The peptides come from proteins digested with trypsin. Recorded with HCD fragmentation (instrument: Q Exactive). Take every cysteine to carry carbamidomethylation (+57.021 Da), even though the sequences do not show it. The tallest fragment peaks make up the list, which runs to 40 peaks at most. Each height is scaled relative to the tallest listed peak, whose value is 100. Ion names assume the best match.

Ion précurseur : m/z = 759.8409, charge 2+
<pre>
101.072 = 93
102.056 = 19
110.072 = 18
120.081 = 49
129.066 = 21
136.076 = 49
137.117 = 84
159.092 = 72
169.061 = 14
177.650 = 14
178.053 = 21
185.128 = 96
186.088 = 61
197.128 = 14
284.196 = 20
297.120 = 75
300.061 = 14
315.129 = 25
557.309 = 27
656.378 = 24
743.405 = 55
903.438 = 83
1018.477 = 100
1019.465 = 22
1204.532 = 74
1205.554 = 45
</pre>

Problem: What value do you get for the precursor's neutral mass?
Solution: The expression (m/z − 1.00728) × 2 evaluates to 1517.667 Da.

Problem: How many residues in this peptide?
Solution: Peptide length = 12 residues.

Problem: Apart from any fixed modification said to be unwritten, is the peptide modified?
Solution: Yes - a heavy SILAC label on R12.

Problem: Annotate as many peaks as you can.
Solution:
185.128  y1 +R[Label:13C(6)15N(4)]
284.196  y2 +V
557.309  y4 +CL
656.378  y5 +V
743.405  y6 +S
903.438  y7 +C
1018.477  y8 +D
1204.532  y9 +W
315.129  b3 +EGQ
169.061  b2-H2O
297.120  b3-H2O
102.056  a1
186.088  internal GQ
101.072  immonium Q
159.092  immonium W

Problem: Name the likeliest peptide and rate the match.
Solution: {"EGQWDCSVCLVR[Label:13C(6)15N(4)]": "almost certain"}

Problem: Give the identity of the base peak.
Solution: m/z 1018.477: y8, the last 8 residues (DCSVCLVR), charge 1+.

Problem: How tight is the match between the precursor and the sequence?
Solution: theoretical_mz=759.8388; error=+2.8 ppm.

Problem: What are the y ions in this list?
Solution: y1, y2, y4, y5, y6, y7, y8 and y9.

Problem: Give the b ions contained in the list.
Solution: b3.